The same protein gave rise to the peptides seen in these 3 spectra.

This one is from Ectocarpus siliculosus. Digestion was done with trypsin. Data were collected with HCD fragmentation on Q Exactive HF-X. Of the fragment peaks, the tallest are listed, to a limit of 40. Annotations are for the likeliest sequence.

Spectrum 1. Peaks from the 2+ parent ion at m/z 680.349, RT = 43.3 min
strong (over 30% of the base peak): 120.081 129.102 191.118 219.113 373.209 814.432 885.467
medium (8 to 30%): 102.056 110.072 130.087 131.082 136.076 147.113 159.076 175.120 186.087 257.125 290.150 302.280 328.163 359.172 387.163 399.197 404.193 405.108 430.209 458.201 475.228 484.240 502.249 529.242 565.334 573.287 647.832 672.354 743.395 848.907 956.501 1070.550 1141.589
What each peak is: 102.056 immonium E, 120.081 immonium F, 129.102 y1-H2O, 130.087 y1-NH3, 147.113 y1, 186.087 internal AN, 191.118 a2, 219.113 b2, 257.125 internal AAN, 290.150 b3, 328.163 internal AANA, 373.209 y3, 387.163 b4-NH3, 404.193 b4, 458.201 b5-NH3, 475.228 b5, 484.240 y4-H2O, 502.249 y4, 529.242 b6-NH3, 573.287 y5, 672.354 y6, 743.395 y7, 814.432 y8, 885.467 y9, 956.501 y10, 1070.550 y11, 1141.589 y12
Call: FAANAAAAVAEPEK
Confidence in the match: 99%

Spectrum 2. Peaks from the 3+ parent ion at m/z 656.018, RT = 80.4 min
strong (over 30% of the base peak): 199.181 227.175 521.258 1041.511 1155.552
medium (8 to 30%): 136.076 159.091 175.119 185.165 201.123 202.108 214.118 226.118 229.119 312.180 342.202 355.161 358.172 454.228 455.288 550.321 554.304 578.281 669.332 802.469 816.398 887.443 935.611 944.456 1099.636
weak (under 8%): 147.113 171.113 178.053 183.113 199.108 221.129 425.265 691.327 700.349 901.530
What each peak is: 171.113 internal IG, 175.119 y1, 199.181 a2, 201.123 internal LD-CO, 214.118 internal VN, 226.118 internal PGA, 227.175 b2, 229.119 internal LD, 312.180 y2, 342.202 internal LLD, 358.172 internal GSVN, 425.265 y3, 455.288 b4, 521.258 y9^2, 554.304 y4, 578.281 y10^2, 669.332 y5, 691.327 y13-NH3^2, 816.398 y6, 887.443 y7, 944.456 y8, 1041.511 y9, 1155.552 y10
Call: LLLDIGSVNPGAFDEIHR
Confidence in the match: 99%

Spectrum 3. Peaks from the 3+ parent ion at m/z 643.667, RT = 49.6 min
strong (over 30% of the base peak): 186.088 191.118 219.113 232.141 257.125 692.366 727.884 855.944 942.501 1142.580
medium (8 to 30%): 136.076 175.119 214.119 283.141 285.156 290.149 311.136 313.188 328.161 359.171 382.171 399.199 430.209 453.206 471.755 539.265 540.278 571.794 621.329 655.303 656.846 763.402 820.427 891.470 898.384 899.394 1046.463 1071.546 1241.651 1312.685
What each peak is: 175.119 y1, 186.088 internal AN, 191.118 a2, 214.119 internal AAA, 219.113 b2, 232.141 y2, 257.125 internal AAN, 285.156 internal AAAA, 290.149 b3, 313.188 internal AAAV, 328.161 internal AANA, 471.755 y8^2, 571.794 y10^2, 621.329 y11^2, 656.846 y12^2, 692.366 y13^2, 727.884 y14^2, 763.402 y15^2, 820.427 y16^2, 855.944 y17^2, 891.470 y18^2, 942.501 y8, 1071.546 y9, 1142.580 y10, 1241.651 y11, 1312.685 y12
Call: FAANAAAAVAEPEKQLDGR
Confidence in the match: 99%

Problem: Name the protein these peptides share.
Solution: RRM domain-containing protein (Uncharacterized, D7FN41).

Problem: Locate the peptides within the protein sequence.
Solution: LLLDIGSVNPGAFDEIHR (137-154), FAANAAAAVAEPEK (331-344), FAANAAAAVAEPEKQLDGR (331-349).

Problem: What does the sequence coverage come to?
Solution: The coverage comes to 37 of 470 residues, or 8%.